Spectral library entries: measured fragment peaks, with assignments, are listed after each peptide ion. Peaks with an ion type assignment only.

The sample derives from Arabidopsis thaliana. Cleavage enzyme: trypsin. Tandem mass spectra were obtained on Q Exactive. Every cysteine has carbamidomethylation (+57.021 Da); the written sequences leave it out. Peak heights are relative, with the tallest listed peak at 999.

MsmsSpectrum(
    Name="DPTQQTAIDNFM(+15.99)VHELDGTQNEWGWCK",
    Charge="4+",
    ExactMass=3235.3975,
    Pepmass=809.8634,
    data=[(120.082, 676, "imm F"), (129.103, 384, "y(1)-H2O"), (130.087, 274, "y(1)-NH3"), (147.113, 271, "y(1)"), (159.092, 794, "imm W"), (185.093, 275, "a(2)"), (212.104, 138, "int(TQ-H2O)"), (213.087, 297, "b(2)"), (230.115, 302, "int(TQ)"), (307.145, 645, "y(2)"), (314.135, 247, "b(3)"), (424.183, 138, "b(4)-H2O"), (493.227, 481, "y(3)"), (550.246, 884, "y(4)"), (570.260, 150, "b(5)"), (671.300, 279, "b(6)"), (724.330, 150, "b(7)-H2O"), (736.325, 999, "y(5)"), (742.334, 387, "b(7)"), (855.416, 153, "b(8)"), (865.369, 146, "y(6)"), (962.387, 139, "y(7)-NH3"), (979.416, 517, "y(7)")]
)
Probability correct: 99%

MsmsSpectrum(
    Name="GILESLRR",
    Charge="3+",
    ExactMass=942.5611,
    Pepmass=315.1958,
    data=[(143.119, 999, "a(2)"), (157.110, 16, "y(1)-H2O"), (158.093, 25, "y(1)-NH3"), (171.114, 74, "b(2)"), (173.131, 37, "int(SL-CO)"), (175.120, 330, "y(1)"), (201.124, 39, "int(SL)"), (215.140, 213, "int(LE-CO)"), (243.135, 102, "int(LE)"), (257.662, 14, "y(4)-NH3++"), (266.173, 261, "y(4)++"), (321.689, 51, "y(5)-H2O++"), (330.168, 14, "int(LES)"), (330.695, 213, "y(5)++"), (357.224, 38, "int(SLR)"), (378.231, 39, "y(6)-H2O++"), (378.728, 43, "y(6)-NH3++"), (387.236, 999, "y(6)++"), (427.280, 36, "y(3)-NH3"), (486.268, 35, "int(ESLR)"), (514.313, 227, "y(4)-NH3"), (531.340, 95, "y(4)"), (642.371, 27, "y(5)-H2O"), (643.356, 209, "y(5)-NH3"), (660.382, 59, "y(5)")]
)
Probability correct: 99%

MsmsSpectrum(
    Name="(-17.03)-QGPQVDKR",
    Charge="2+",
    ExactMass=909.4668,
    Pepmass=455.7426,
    data=[(158.093, 19, "y(1)-NH3"), (169.061, 21, "b(2)"), (175.120, 333, "y(1)"), (226.120, 229, "int(PQ)"), (266.114, 157, "b(3)"), (283.141, 361, "int(GPQ)"), (303.215, 999, "y(2)"), (314.676, 52, "y(5)-NH3++"), (325.190, 16, "int(PQV)"), (363.202, 24, "y(6)-NH3++"), (366.178, 78, "a(4)"), (371.715, 122, "y(6)++"), (394.173, 263, "b(4)"), (400.228, 51, "y(7)++"), (401.214, 23, "y(3)-NH3"), (418.242, 383, "y(3)"), (440.215, 27, "int(PQVD)"), (447.230, 108, "prec-NH3++"), (465.248, 47, "a(5)"), (493.244, 26, "b(5)"), (517.313, 247, "y(4)"), (628.344, 172, "y(5)-NH3"), (645.371, 117, "y(5)")]
)
Probability correct: 99%